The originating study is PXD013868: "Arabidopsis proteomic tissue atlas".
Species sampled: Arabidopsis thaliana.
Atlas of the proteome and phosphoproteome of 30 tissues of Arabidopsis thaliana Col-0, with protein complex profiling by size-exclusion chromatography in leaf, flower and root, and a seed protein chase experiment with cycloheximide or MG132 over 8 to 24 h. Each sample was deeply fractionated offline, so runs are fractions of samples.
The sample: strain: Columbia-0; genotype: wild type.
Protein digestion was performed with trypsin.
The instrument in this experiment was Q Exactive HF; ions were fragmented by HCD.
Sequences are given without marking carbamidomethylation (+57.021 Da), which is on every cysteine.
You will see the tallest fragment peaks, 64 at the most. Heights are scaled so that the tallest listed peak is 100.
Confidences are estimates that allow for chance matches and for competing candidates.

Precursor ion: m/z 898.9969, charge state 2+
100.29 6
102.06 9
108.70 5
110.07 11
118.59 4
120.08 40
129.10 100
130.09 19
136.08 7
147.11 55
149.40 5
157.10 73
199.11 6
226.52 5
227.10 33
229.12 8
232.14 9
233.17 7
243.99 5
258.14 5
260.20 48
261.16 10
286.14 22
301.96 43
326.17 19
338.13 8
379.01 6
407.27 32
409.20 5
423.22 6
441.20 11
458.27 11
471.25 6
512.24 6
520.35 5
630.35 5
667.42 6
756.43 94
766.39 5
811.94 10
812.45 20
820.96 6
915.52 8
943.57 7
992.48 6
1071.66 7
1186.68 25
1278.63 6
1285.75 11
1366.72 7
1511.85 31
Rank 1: GVEPEVDKYLFLFLK, near certain
Molecular formula: C88H133N17O23; Theoretical neutral mass: 1795.9760 Da; Precursor error: +1.8 ppm; Share of listed intensity explained: 81%; Backbone bonds with an ion: 11 of 14; Order not fixed by the main ion series: G1-V2, P4-E5, Y9-L10
Peak identities:
100.29 6 unassigned
102.06 9 imm E
108.70 5 unassigned
110.07 11 unassigned
118.59 4 unassigned
120.08 40 imm F
129.10 100 a2
130.09 19 y1-17
136.08 7 imm Y
147.11 55 y1
149.40 5 unassigned
157.10 73 b2
199.11 6 internal-EP-28
226.52 5 unassigned
227.10 33 internal-EP
229.12 8 internal-VE
232.14 9 unassigned
233.17 7 internal-LF-28
243.99 5 unassigned
258.14 5 a3
260.20 48 y2
261.16 10 internal-LF
286.14 22 b3
301.96 43 unassigned
326.17 19 internal-VEP
338.13 8 unassigned
379.01 6 unassigned
407.27 32 y3
409.20 5 unassigned
423.22 6 unassigned
441.20 11 internal-PEVD
458.27 11 unassigned
471.25 6 unassigned
512.24 6 b5
520.35 5 y4
630.35 5 unassigned
667.42 6 y5
756.43 94 y12^2+
766.39 5 unassigned
811.94 10 y13-18^2+
812.45 20 y13-17^2+
820.96 6 y13^2+
915.52 8 unassigned
943.57 7 y7
992.48 6 unassigned
1071.66 7 y8
1186.68 25 y9
1278.63 6 unassigned
1285.75 11 y10
1366.72 7 unassigned
1511.85 31 y12